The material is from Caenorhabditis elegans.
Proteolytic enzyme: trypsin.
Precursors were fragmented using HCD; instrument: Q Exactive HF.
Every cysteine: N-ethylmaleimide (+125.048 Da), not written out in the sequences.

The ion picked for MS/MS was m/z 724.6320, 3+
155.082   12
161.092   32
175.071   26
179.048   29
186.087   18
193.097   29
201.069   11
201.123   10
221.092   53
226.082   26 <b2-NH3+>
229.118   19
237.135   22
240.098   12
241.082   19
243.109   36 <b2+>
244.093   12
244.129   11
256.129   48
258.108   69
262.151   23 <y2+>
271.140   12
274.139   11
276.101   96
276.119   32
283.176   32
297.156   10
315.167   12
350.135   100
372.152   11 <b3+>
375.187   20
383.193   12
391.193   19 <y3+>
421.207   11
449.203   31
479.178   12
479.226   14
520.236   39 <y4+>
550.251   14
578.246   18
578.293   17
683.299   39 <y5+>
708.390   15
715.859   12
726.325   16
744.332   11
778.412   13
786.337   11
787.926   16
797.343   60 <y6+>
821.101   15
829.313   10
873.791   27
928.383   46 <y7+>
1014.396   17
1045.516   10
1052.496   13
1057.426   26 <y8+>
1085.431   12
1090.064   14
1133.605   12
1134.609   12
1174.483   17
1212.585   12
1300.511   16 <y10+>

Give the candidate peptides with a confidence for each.
NQEEEK(gg)DQEMNYEESR
Probability correct: 99%

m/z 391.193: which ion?
m/z 391.193 represents y3+, namely the last 3 residues (ESR), charge 1+.